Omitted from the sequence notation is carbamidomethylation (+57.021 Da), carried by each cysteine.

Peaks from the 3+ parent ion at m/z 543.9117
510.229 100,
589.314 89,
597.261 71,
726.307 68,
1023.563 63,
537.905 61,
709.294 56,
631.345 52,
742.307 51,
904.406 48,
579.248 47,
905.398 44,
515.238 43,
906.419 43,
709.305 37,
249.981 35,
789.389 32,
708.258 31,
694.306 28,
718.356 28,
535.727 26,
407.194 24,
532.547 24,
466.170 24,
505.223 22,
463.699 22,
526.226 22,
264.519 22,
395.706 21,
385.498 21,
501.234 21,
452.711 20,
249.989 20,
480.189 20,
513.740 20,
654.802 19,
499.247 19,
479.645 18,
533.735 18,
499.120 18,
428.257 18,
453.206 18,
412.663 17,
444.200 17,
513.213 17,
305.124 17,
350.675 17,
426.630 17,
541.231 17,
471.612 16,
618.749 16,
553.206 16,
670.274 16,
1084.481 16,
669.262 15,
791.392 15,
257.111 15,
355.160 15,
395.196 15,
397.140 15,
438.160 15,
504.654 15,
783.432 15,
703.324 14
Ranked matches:
#1 SHGDLSEN(+0.98)AEYHAAK, confident
Mods: deamidation on N8 | Elemental formula: C68H100N20O27 | Precursor mass error: +4.0 ppm | Cleavages seen: 9 of 14 | Neutral mass: 1628.713 Da | Stretches of unproven order: S1-H2, G3-D4, Y11-A14
Peak identities: 589.314: y5; 718.356: y6 +E; 789.389: y7 +A; 395.196: y7++; 904.406: y8 +N(+0.98); 452.711: y8++; 703.324: y13++; 397.140: b4; 510.229: b5 +L; 597.261: b6 +S; 726.307: b7 +E; 742.307: b14++; 350.675: y6-H2O++; 444.200: y8-NH3++; 694.306: y13-H2O++; 579.248: b6-H2O; 412.663: b8-NH3++; 537.905: p-H2O+++

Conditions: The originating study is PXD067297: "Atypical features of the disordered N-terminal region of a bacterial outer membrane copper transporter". Sampled organism(s): Caulobacter vibrioides NA1000. Cleaved with trypsin. Instrument of acquisition: timsTOF Pro.